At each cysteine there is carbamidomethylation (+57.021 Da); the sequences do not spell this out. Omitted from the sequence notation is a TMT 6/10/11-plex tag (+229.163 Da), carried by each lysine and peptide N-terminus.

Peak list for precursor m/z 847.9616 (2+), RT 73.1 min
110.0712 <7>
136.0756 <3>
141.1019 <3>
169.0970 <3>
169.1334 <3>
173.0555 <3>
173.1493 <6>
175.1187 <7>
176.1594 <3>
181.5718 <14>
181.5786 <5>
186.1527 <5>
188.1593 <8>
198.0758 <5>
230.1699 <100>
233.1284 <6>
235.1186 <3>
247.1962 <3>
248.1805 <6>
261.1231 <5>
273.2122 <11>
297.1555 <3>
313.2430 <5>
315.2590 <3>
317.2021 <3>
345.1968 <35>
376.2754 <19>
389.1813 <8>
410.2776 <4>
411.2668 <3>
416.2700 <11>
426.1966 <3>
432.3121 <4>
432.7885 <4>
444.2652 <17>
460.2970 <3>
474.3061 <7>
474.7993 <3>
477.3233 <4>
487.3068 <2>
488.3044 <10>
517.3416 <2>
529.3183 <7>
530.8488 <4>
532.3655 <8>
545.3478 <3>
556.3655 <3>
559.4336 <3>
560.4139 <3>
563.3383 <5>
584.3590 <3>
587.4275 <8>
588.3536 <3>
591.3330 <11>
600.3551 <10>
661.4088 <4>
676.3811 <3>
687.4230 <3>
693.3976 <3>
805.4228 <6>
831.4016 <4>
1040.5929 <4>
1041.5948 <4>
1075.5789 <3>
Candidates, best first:
1. DVFPAQM[+15.9949]EGVK 99%
Modifications: oxidation on M7 | Formula: C70[13C]8H125N15[15N]2O22S | Monoisotopic mass: 1693.9115 Da | Bonds covered: 6 of 10 | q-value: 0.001 | Protein: Mitochondrial import receptor subunit TOM40B (Tomm40l, Q9CZR3) | Organism: Mus musculus | Residues whose order the peaks leave open: P4-M7, G9-V10
Matched peaks:
110.0712 <7> n/a
136.0756 <3> n/a
141.1019 <3> n/a
169.0970 <3> n/a
169.1334 <3> n/a
173.0555 <3> n/a
173.1493 <6> n/a
175.1187 <7> n/a
176.1594 <3> n/a
181.5718 <14> n/a
181.5786 <5> n/a
186.1527 <5> n/a
188.1593 <8> n/a
198.0758 <5> n/a
230.1699 <100> intact tag
233.1284 <6> n/a
235.1186 <3> n/a
247.1962 <3> n/a
248.1805 <6> n/a
261.1231 <5> n/a
273.2122 <11> n/a
297.1555 <3> internal PAQ
313.2430 <5> n/a
315.2590 <3> n/a
317.2021 <3> a(1)
345.1968 <35> b(1)
376.2754 <19> y(1)
389.1813 <8> n/a
410.2776 <4> n/a
411.2668 <3> n/a
416.2700 <11> a(2)
426.1966 <3> n/a
432.3121 <4> n/a
432.7885 <4> n/a
444.2652 <17> b(2)
460.2970 <3> n/a
474.3061 <7> n/a
474.7993 <3> n/a
477.3233 <4> n/a
487.3068 <2> n/a
488.3044 <10> n/a
517.3416 <2> n/a
529.3183 <7> n/a
530.8488 <4> n/a
532.3655 <8> y(3)
545.3478 <3> n/a
556.3655 <3> n/a
559.4336 <3> n/a
560.4139 <3> n/a
563.3383 <5> a(3)
584.3590 <3> n/a
587.4275 <8> n/a
588.3536 <3> n/a
591.3330 <11> b(3)
600.3551 <10> n/a
661.4088 <4> y(4)
676.3811 <3> n/a
687.4230 <3> n/a
693.3976 <3> n/a
805.4228 <6> n/a
831.4016 <4> n/a
1040.5929 <4> y(8)-CH4SO
1041.5948 <4> y(8)-CH4SO iso1
1075.5789 <3> n/a

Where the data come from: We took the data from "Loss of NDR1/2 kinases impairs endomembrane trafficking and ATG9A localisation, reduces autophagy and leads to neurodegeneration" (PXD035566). The analysed material came from Mus musculus. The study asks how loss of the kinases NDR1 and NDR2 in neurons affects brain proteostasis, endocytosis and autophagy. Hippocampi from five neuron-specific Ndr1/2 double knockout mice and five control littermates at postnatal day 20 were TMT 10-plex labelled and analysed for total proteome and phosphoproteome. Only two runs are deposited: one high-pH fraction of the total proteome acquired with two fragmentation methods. Hippocampus lysis, trypsin digestion, TMT 10-plex labelling, pooling, C18 cleanup, sequential TiO2/Fe-NTA phosphoenrichment (flow-through for total proteome), high-pH reversed-phase fractionation; DDA on Orbitrap Eclipse with HCD MS2 or SPS MS3. Sample details: strain: C57BL/6J background; material: hippocampus; time: postnatal day 20; extract: total proteome (phospho-enrichment flow-through), high-pH reversed-phase fraction; tmt mix: 5 control and 5 Ndr1/2 double knockout hippocampi; fraction: high-pH fraction 4. The sample was digested using trypsin. Instrument used: Orbitrap Eclipse. Fragmentation used: HCD.